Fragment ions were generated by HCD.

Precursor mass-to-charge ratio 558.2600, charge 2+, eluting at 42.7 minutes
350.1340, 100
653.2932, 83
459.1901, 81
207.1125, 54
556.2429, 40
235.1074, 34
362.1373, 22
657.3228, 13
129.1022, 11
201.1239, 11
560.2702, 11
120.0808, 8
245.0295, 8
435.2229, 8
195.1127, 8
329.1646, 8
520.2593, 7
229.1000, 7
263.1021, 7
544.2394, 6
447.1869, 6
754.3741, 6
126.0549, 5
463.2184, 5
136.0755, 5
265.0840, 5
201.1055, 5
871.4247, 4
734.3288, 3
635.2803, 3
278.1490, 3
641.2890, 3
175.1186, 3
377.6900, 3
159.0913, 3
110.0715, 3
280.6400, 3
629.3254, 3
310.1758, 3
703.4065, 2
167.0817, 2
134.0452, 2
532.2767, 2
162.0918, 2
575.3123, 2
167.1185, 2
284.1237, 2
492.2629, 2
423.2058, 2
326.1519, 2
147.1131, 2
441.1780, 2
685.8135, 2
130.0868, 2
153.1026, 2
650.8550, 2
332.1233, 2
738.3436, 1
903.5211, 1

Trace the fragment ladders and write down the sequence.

The precursor at m/z 558.2600 with charge 2+ has a neutral mass of 1114.505 Da.

Beginning at water plus a proton (19.018), read the y ions from the C-terminus:
y1 134.0452: +115.0274 = D
y2 265.0840: +131.0388 = M
y3 362.1373: +97.0533 = P
y4 459.1901: +97.0528 = P
y5 556.2429: +97.0528 = P
y6 653.2932: +97.0503 = P
MH+ minus the last y ion: 462.22 = a gap, not read here

Beginning at a proton (1.007), read the b ions from the N-terminus:
b2 235.1074: +234.1001 = a gap that may be A + Y, or F + S, or H + P (this step gives no order)
b3 350.1340: +115.0266 = D
b4 463.2184: +113.0844 = L/I
b5 560.2702: +97.0518 = P
b6 657.3228: +97.0526 = P
b7 754.3741: +97.0513 = P
Gap between the last b ion and the whole peptide (MH+, less water): 343.13 = a gap, not read here

Together the steps give <234.1001>DLPPPPMD, with each open stretch written as its mass. Each L may be isoleucine.

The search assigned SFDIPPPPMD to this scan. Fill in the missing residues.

SF weighs 234.100, for the gap of 234.1001.
Its calculated mass is 1114.500 Da, and the precursor gives 1114.505.

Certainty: 90%
Peak identities: 120.08 is F immonium, 134.05 is y1, 167.12 is int(PP-CO), 195.11 is int(PP), 201.11 is int(PM-CO), 207.11 is a2, 229.10 is int(PM), 235.11 is b2, 263.10 is int(FD), 265.08 is y2, 326.15 is int(PPM), 332.12 is b3-H2O, 350.13 is b3, 362.14 is y3, 423.21 is int(PPPM), 435.22 is a4, 441.18 is y4-H2O, 459.19 is y4, 463.22 is b4, 520.26 is int(PPPPM), 532.28 is a5, 556.24 is y5, 560.27 is b5, 629.33 is a6, 635.28 is y6-H2O, 653.29 is y6, 657.32 is b6, 754.37 is b7